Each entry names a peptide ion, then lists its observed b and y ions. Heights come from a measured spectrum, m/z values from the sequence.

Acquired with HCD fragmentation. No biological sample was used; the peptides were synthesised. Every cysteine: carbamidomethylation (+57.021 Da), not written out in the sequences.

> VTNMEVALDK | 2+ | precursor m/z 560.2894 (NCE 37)
1) {147.113, 34.0} = y1
2) {201.123, 58.0} = b2
3) {262.140, 80.0} = y2
4) {315.166, 15.0} = b3
5) {375.224, 57.0} = y3
6) {403.210, 3.0} = y7(2+)
7) {446.207, 4.0} = b4
8) {446.261, 100.0} = y4
9) {545.329, 70.0} = y5
10) {575.249, 6.0} = b5
11) {674.372, 52.0} = y6
12) {805.412, 45.0} = y7
13) {919.455, 46.0} = y8
14) {1020.503, 25.0} = y9

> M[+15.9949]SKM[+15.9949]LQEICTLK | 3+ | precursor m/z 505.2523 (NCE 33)
1) {147.113, 37.0} = y1
2) {235.075, 6.0} = b2
3) {255.606, 7.0} = b4(2+)
4) {260.197, 20.0} = y2
5) {312.148, 8.0} = b5(2+)
6) {317.683, 8.0} = y5(2+)
7) {361.245, 30.0} = y3
8) {363.170, 21.0} = b3
9) {376.177, 9.0} = b6(2+)
10) {382.205, 2.0} = y6(2+)
11) {440.699, 8.0} = b7(2+)
12) {510.205, 22.0} = b4
13) {521.275, 96.0} = y4
14) {623.289, 18.0} = b5
15) {634.359, 65.0} = y5
16) {640.341, 15.0} = y10(2+)
17) {683.857, 9.0} = y11(2+)
18) {751.348, 6.0} = b6
19) {763.402, 100.0} = y6
20) {880.390, 7.0} = b7
21) {891.460, 16.0} = y7
22) {993.474, 2.0} = b8
23) {1004.544, 10.0} = y8
24) {1151.580, 4.0} = y9

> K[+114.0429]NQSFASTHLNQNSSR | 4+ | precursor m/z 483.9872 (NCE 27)
1) {175.119, 2.0} = y1
2) {179.098, 2.0} = b2(2+)
3) {243.127, 2.0} = b3(2+)
4) {262.151, 3.0} = y2
5) {286.643, 4.0} = b4(2+)
6) {349.183, 9.0} = y3
7) {357.188, 10.0} = b2
8) {360.177, 1.0} = b5(2+)
9) {405.534, 1.0} = y11(3+)
10) {454.557, 2.0} = y12(3+)
11) {463.226, 10.0} = y4
12) {478.239, 22.0} = y8(2+)
13) {483.567, 10.0} = y13(3+)
14) {485.247, 13.0} = b3
15) {528.763, 10.0} = y9(2+)
16) {558.265, 1.0} = b9(2+)
17) {564.268, 4.0} = y15(3+)
18) {572.279, 60.0} = b4
19) {591.284, 5.0} = y5
20) {607.797, 100.0} = y11(2+)
21) {671.829, 3.0} = b11(2+)
22) {681.331, 47.0} = y12(2+)
23) {705.327, 15.0} = y6
24) {719.347, 6.0} = b5
25) {724.847, 23.0} = y13(2+)
26) {818.411, 12.0} = y7
27) {955.470, 4.0} = y8

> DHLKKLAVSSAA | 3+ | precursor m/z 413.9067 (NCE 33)
1) {161.092, 21.0} = y2
2) {253.093, 100.0} = b2
3) {366.177, 26.0} = b3
4) {368.229, 2.0} = b6(2+)
5) {403.748, 10.0} = b7(2+)
6) {453.282, 11.0} = b8(2+)
7) {494.272, 4.0} = b4
8) {496.798, 7.0} = b9(2+)
9) {540.314, 11.0} = b10(2+)
10) {575.833, 2.0} = b11(2+)
11) {622.367, 1.0} = b5
12) {735.451, 1.0} = b6
13) {806.488, 4.0} = b7
14) {905.557, 2.0} = b8

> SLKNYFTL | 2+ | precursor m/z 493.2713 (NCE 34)
1) {132.102, 87.5} = y1
2) {201.123, 35.2} = b2
3) {233.150, 100.0} = y2
4) {427.724, 11.4} = b7(2+)
5) {443.261, 19.3} = b4
6) {606.325, 70.5} = b5
7) {753.393, 50.0} = b6
8) {785.419, 37.5} = y6
9) {854.441, 18.2} = b7

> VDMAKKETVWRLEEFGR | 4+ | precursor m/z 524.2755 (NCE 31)
1) {175.119, 1.0} = y1
2) {215.103, 9.0} = b2
3) {379.209, 2.0} = y3
4) {508.251, 1.0} = y4
5) {517.276, 2.0} = y12(3+)
6) {546.783, 10.0} = y8(2+)
7) {559.974, 9.0} = y13(3+)
8) {583.653, 16.0} = y14(3+)
9) {596.317, 6.0} = y9(2+)
10) {621.654, 2.0} = b15(3+)
11) {627.333, 52.0} = y15(3+)
12) {646.841, 9.0} = y10(2+)
13) {665.675, 100.0} = y16(3+)
14) {711.362, 12.0} = y11(2+)
15) {775.410, 14.0} = y12(2+)
16) {839.457, 4.0} = y13(2+)
17) {874.976, 4.0} = y14(2+)

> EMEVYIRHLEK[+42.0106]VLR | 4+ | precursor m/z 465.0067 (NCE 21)
1) {288.203, 3.0} = y2
2) {387.271, 2.0} = y3
3) {400.255, 2.0} = y6(2+)
4) {402.587, 4.0} = y9(3+)
5) {456.942, 69.0} = y10(3+)
6) {489.965, 55.0} = y11(3+)
7) {532.979, 100.0} = y12(3+)
8) {546.835, 2.0} = y8(2+)
9) {557.377, 2.0} = y4
10) {576.659, 10.0} = y13(3+)
11) {603.378, 4.0} = y9(2+)
12) {650.821, 2.0} = b10(2+)
13) {684.909, 9.0} = y10(2+)
14) {686.420, 2.0} = y5

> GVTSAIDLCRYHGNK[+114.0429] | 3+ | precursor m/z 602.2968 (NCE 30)
1) {157.097, 23.0} = b2
2) {258.145, 8.0} = b3
3) {261.156, 12.0} = y1
4) {375.199, 7.0} = y2
5) {432.220, 13.0} = y3
6) {569.279, 7.0} = y4
7) {581.283, 10.0} = y8(2+)
8) {638.796, 14.0} = y9(2+)
9) {687.335, 3.0} = b12(2+)
10) {695.338, 29.0} = y10(2+)
11) {730.857, 34.0} = y11(2+)
12) {732.342, 4.0} = y5
13) {774.373, 56.0} = y12(2+)
14) {824.897, 100.0} = y13(2+)
15) {888.443, 3.0} = y6
16) {1048.474, 4.0} = y7
17) {1161.558, 4.0} = y8
18) {1276.585, 5.0} = y9

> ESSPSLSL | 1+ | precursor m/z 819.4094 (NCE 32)
1) {217.082, 15.0} = b2
2) {219.134, 13.0} = y2
3) {304.114, 22.0} = b3
4) {332.218, 11.0} = y3
5) {488.199, 12.0} = b5
6) {516.303, 100.0} = y5
7) {601.283, 11.0} = b6
8) {603.335, 22.0} = y6
9) {688.315, 7.0} = b7

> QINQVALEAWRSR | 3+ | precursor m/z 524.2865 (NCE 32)
1) {175.119, 5.0} = y1
2) {242.150, 5.0} = b2
3) {262.151, 1.0} = y2
4) {338.188, 12.0} = y5(2+)
5) {356.193, 7.0} = b3
6) {402.709, 7.0} = y6(2+)
7) {459.251, 13.0} = y7(2+)
8) {494.770, 71.0} = y8(2+)
9) {544.304, 47.0} = y9(2+)
10) {608.333, 23.0} = y10(2+)
11) {665.355, 100.0} = y11(2+)
12) {675.369, 3.0} = y5
13) {721.897, 10.0} = y12(2+)

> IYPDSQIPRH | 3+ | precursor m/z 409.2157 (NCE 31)
1) {156.077, 55.0} = y1
2) {205.119, 2.0} = y3(2+)
3) {277.155, 8.0} = b2
4) {312.178, 4.0} = y2
5) {369.206, 5.0} = y6(2+)
6) {409.231, 100.0} = y3
7) {426.720, 3.0} = y7(2+)
8) {475.246, 37.0} = y8(2+)
9) {522.315, 18.0} = y4
10) {556.778, 3.0} = y9(2+)
11) {650.373, 10.0} = y5
12) {737.405, 33.0} = y6
13) {852.432, 35.0} = y7
14) {949.485, 2.0} = y8

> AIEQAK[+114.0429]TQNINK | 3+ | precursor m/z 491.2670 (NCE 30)
1) {131.081, 7.0} = y2(2+)
2) {147.113, 40.0} = y1
3) {185.128, 58.0} = b2
4) {261.156, 66.0} = y2
5) {359.198, 4.0} = y6(2+)
6) {374.240, 17.0} = y3
7) {442.230, 9.0} = b4
8) {480.267, 18.0} = y7(2+)
9) {488.283, 48.0} = y4
10) {513.267, 7.0} = b5
11) {515.786, 22.0} = y8(2+)
12) {549.781, 4.0} = b9(2+)
13) {579.815, 6.0} = y9(2+)
14) {606.323, 3.0} = b10(2+)
15) {616.341, 36.0} = y5
16) {644.336, 24.0} = y10(2+)
17) {700.878, 4.0} = y11(2+)
18) {717.389, 100.0} = y6
19) {959.527, 20.0} = y7
20) {1030.564, 35.0} = y8